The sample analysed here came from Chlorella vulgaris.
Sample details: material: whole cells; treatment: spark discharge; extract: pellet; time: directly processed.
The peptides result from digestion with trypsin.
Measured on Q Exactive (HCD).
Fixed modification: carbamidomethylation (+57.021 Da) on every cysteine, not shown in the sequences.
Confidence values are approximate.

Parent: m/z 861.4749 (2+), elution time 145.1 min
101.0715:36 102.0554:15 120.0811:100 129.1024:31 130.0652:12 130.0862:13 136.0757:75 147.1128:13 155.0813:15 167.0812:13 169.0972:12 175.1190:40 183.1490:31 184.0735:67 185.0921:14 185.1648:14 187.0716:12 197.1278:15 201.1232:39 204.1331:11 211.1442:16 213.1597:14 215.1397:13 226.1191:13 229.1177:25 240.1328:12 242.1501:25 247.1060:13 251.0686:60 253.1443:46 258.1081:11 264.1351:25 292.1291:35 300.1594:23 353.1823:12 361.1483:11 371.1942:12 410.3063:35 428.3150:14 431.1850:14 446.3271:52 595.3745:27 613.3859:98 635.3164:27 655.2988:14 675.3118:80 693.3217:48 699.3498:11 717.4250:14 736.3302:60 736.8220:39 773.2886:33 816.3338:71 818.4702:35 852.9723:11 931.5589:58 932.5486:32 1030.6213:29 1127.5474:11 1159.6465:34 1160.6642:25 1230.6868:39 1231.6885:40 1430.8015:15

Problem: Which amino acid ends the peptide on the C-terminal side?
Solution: R, arginine.

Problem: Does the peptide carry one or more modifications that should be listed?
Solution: No modifications to list.

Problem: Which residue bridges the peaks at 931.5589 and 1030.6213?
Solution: gap=99.0624; residue=valine (V); residue mass=99.0684

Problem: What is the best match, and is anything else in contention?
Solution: QYSIAEVLTTSLLQR, 98%

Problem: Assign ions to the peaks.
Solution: 101.0715 a1+ | 102.0554 imm. E | 136.0757 imm. Y | 175.1190 y1+ | 264.1351 a2+ | 292.1291 b2+ | 361.1483 b3-H2O+ | 675.3118 b6-NH3+ | 717.4250 y6+ | 818.4702 y7+ | 852.9723 prec-NH3++ | 931.5589 y8+ | 1030.6213 y9+ | 1159.6465 y10+ | 1230.6868 y11+ | 1231.6885 y11+ isotope | 1430.8015 y13+

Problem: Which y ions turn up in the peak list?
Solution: y1, y6, y7, y8, y9, y10, y11 and y13.